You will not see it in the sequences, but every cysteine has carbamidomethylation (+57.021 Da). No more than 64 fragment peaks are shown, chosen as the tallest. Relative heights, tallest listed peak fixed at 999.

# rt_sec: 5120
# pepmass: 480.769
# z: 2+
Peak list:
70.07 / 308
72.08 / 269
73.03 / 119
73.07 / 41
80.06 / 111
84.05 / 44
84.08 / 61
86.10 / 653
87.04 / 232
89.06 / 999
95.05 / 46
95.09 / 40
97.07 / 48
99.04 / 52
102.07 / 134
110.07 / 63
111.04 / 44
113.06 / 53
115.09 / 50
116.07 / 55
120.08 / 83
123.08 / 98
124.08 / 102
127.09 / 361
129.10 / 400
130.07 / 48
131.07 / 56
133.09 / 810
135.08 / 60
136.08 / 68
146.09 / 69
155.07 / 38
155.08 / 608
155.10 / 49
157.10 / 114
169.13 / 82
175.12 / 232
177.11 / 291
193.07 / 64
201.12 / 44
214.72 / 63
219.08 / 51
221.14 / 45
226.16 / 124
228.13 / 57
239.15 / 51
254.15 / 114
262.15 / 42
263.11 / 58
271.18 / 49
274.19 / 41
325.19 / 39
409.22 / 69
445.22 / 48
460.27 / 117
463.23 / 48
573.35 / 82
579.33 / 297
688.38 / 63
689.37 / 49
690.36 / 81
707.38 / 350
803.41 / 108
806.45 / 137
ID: GPVQVAFSR
Assignment confidence: very strong
PTMs: none
Elemental formula: C43H69N13O12
Intensity explained: 35%
Bonds covered: 6 of 8
Taxon: Candidatus Nitrospira
Precursor neutral mass: 959.523 Da
Residues the ladder does not order: G1-P2, V5-A6
Assigned peaks: 175.12: y1 | 262.15: y2 | 409.22: y3 | 579.33: y5 | 707.38: y6 | 806.45: y7 | 155.08: b2 | 254.15: b3 | 463.23: y4-17 | 689.37: y6-18 | 690.36: y6-17 | 127.09: a2 | 226.16: a3 | 325.19: internal PVQ | 70.07: P immonium | 72.08: V immonium | 84.05: Q-17 immonium | 120.08: F immonium

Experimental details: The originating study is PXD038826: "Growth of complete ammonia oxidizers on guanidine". The sample was prepared from Candidatus Nitrospira inopinata. Peptides were produced with trypsin as the protease. Spectra from Q Exactive HF, fragmentation method HCD.